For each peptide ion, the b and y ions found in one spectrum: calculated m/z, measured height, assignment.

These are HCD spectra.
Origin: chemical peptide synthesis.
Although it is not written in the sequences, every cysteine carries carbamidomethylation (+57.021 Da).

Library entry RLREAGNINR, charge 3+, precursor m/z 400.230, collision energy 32
175.119	62	y1
213.650	17	b3^2
270.192	12	b2
278.172	11	b4^2
289.162	31	y2
313.690	6	b5^2
342.201	8	b6^2
399.222	100	b7^2
402.246	31	y3
455.764	19	b8^2
465.249	11	y8^2
512.786	29	b9^2
516.289	23	y4
521.791	53	y9^2
573.310	37	y5
644.347	26	y6
773.390	10	y7
797.438	5	b7

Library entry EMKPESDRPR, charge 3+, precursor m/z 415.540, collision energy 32
136.589	1	y2^2
175.119	4	y1
214.640	8	y3^2
261.090	1	b2
272.172	7	y2
315.670	10	y5^2
380.191	5	y6^2
428.273	7	y3
428.717	100	y7^2
492.765	12	y8^2
535.750	1	b9^2
543.300	1	y4
558.285	1	y9^2
630.332	3	y5
759.374	2	y6
856.427	2	y7

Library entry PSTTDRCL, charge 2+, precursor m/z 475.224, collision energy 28
132.102	1	y1
185.092	19	b2
286.140	1	b3
292.133	2	y2
332.658	1	y5^2
383.182	1	y6^2
387.187	1	b4
409.677	2	b7^2
448.234	14	y3
502.214	1	b5
563.261	10	y4
658.315	1	b6
664.308	27	y5
765.356	53	y6
818.346	1	b7
852.388	100	y7

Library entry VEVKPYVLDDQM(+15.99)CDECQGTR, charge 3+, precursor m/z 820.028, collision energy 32
175.119	25	y1
229.118	93	b2
276.167	15	y2
311.142	2	y5^2
328.187	25	b3
333.188	68	y3
408.237	2	b7^2
456.282	5	b4
461.247	34	y4
464.779	2	b8^2
513.192	9	y8^2
522.292	7	b9^2
553.334	4	b5
579.806	7	b10^2
586.710	14	y9^2
621.277	58	y5
643.835	3	b11^2
650.739	3	y10^2
716.398	21	b6
750.320	54	y6
815.466	54	b7
822.308	2	y13^2
865.347	66	y7
928.550	18	b8
1001.901	5	y16^2
1025.378	100	y8
1043.577	13	b9
1065.948	2	y17^2
1115.482	2	y18^2
1158.604	17	b10
1172.413	27	y9
1286.663	9	b11
1300.471	3	y10
1415.498	3	y11
1433.698	2	b12
1530.525	4	y12
1643.609	2	y13

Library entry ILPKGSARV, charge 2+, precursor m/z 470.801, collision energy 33
118.086	1	y1
227.175	7	b2
309.190	13	y6^2
345.224	1	y3
357.716	100	y7^2
414.259	10	y8^2
432.257	3	y4
489.278	50	y5
617.373	23	y6
714.426	76	y7
827.510	1	y8

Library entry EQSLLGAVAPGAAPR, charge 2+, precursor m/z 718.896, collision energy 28
175.119	24	y1
258.108	10	b2
272.172	12	y2
343.209	7	y3
345.140	8	b3
458.225	9	b4
568.320	39	y6
571.309	17	b5
639.357	38	y7
738.426	24	y8
809.463	18	y9
866.484	100	y10
979.568	31	y11
1179.684	15	y13

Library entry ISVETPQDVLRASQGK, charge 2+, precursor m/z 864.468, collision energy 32
147.113	3	y1
201.123	15	b2
204.134	10	y2
300.192	3	b3
332.193	3	y3
419.225	4	y4
429.234	8	b4
490.262	4	y5
530.282	4	b5
551.304	2	y10^2
599.831	39	y11^2
619.841	1	b11^2
646.363	9	y6
650.354	17	y12^2
655.359	1	b12^2
714.876	6	y13^2
755.393	2	b7
759.447	9	y7
764.410	7	y14^2
807.926	11	y15^2
858.516	17	y8
870.420	1	b8
973.543	13	y9
1101.601	6	y10
1198.654	100	y11
1238.674	2	b11
1299.702	21	y12
1309.711	1	b12
1396.743	2	b13
1428.744	12	y13
1524.802	1	b14
1527.812	2	y14
1614.845	1	y15

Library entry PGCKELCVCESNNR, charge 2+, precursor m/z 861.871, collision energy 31
155.081	8	b2
175.119	13	y1
289.162	5	y2
315.112	66	b3
403.205	7	y3
443.207	42	b4
490.237	36	y4
572.250	31	b5
619.279	20	y5
685.334	38	b6
704.819	17	y11^2
717.794	2	b12^2
779.310	68	y6
784.834	31	y12^2
813.345	28	y13^2
845.364	21	b7
878.378	44	y7
944.433	20	b8
1038.409	100	y8
1104.464	5	b9
1151.493	91	y9
1233.506	9	b10
1280.536	90	y10
1320.538	2	b11
1408.631	22	y11
1548.624	3	b13
1568.661	2	y12
1625.683	4	y13

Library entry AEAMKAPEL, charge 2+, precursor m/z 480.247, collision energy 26
132.102	31	y1
201.087	82	b2
272.124	20	b3
350.178	4	b7^2
358.197	23	y3
403.165	3	b4
414.700	5	b8^2
429.234	17	y4
531.260	3	b5
557.329	17	y5
602.297	15	b6
688.370	25	y6
699.349	2	b7
759.407	100	y7
828.392	30	b8
888.450	3	y8

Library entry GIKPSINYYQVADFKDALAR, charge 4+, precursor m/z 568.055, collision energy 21
171.113	9	b2
175.119	1	y1
246.156	1	y2
298.692	1	b6^2
299.208	1	b3
337.203	1	y6^2
355.713	8	b7^2
359.240	1	y3
369.205	1	y10^3
410.737	26	y7^2
411.891	7	y11^3
430.277	2	y4
437.245	21	b8^2
466.245	19	y12^3
468.251	5	y8^2
503.769	34	y9^2
518.777	14	b9^2
520.600	11	y13^3
545.304	4	y5
553.304	61	y10^2
558.614	1	y14^3
582.806	15	b10^2
596.377	2	b6
613.981	1	b16^3
617.333	100	y11^2
632.340	4	b11^2
657.671	1	y17^3
667.859	1	b12^2
673.399	1	y6
698.865	50	y12^2
700.369	14	y18^3
710.420	26	b7
725.372	2	b13^2
780.396	8	y13^2
820.468	1	y7
837.418	1	y14^2
873.483	25	b8
920.467	1	b16^2
935.495	1	y8
1006.532	1	y9
1036.546	4	b9
1105.600	1	y10
1164.605	1	b10

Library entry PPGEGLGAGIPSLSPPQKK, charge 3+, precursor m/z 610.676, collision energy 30
147.113	19	y1
195.113	2	b2
275.208	3	y2
299.190	6	y5^2
381.177	6	b4
399.248	2	y7^2
442.764	10	y8^2
491.290	100	y9^2
500.319	5	y4
551.282	6	b6
576.343	4	y11^2
597.372	36	y5
608.304	6	b7
679.341	8	b8
684.404	23	y6
736.362	58	b9
797.488	10	y7
818.457	3	y17^2
849.446	58	b10
884.520	18	y8
946.499	3	b11
981.573	41	y9
1033.531	5	b12

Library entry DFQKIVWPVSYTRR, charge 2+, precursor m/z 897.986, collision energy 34
175.119	100	y1
263.103	43	b2
391.161	39	b3
439.746	6	y7^2
519.256	11	b4
532.785	4	y8^2
595.331	3	y4
632.340	40	b5
638.862	3	y10^2
682.356	7	b11^2
682.363	7	y5
702.909	6	y11^2
731.409	12	b6
766.938	4	y12^2
840.473	21	y13^2
878.484	27	y7

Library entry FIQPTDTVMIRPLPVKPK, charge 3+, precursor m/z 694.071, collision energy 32
147.113	14	y1
244.166	66	y2
261.160	32	b2
372.261	7	y3
389.218	14	b3
524.355	2	y9^2
568.382	5	y5
589.876	9	y10^2
639.410	5	y11^2
689.934	11	y12^2
747.447	8	y13^2
778.519	2	y7
797.971	11	y14^2
846.497	100	y15^2
910.527	8	y16^2
934.620	2	y8
1178.744	3	y10
1277.813	2	y11